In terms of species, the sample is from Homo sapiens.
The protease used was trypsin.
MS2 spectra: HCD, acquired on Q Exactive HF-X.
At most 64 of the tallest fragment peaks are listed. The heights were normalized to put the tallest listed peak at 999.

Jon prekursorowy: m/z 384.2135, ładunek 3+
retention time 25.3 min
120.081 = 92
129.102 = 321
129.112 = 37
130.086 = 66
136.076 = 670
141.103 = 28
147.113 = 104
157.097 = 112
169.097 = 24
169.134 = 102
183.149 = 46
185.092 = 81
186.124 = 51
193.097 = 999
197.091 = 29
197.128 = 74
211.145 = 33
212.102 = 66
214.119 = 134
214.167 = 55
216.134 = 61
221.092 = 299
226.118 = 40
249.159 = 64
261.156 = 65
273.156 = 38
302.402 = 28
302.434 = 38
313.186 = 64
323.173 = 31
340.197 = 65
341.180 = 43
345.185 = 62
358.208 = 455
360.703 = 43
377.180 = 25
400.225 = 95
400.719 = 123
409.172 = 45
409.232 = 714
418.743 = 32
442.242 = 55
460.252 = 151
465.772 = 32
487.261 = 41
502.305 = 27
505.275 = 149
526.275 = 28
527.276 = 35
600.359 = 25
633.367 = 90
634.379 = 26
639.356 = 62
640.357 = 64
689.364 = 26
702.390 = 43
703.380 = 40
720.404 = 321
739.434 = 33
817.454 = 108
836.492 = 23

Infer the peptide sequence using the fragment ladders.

A neutral mass of 1149.619 Da follows from the precursor at m/z 384.2135 with charge 3+.

From the C-terminus, the y series, with water plus one proton (19.018) as its origin:
y1 147.113: +128.095 = K
y2 261.156: +114.043 = N
y3 358.208: +97.052 = P
y4 505.275: +147.067 = F
y5 633.367: +128.092 = K
y6 720.404: +87.037 = S
y7 817.454: +97.050 = P
Between the last y ion and the whole peptide (MH+): 333.17 = a gap (residues unknown)

Combined: <333.17>PSKFPNK. These steps give only the mass of each gap.

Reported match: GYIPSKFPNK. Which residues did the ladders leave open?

GYI weighs 333.169, for the gap of 333.17.
Peptide mass: 1149.618 Da (calculated).

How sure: confident
Peak assignments: imm. F 120.08, y1-H2O 129.10, y1-NH3 130.09, imm. Y 136.08, y1 147.11, int. PS-CO 157.10, int. IP-CO 183.15, int. PS 185.09, a2 193.10, int. IP 211.15, int. PN 212.10, int. SK 216.13, b2 221.09, y2 261.16, y7^3 273.16, int. PSK 313.19, y3-H2O 340.20, y3-NH3 341.18, y3 358.21, y6^2 360.70, y7-H2O^2 400.23, y7-NH3^2 400.72, y7^2 409.23, int. PSKF 460.25, y8^2 465.77, y4 505.28, y5 633.37, y6-H2O 702.39, y6-NH3 703.38, y6 720.40, y7 817.45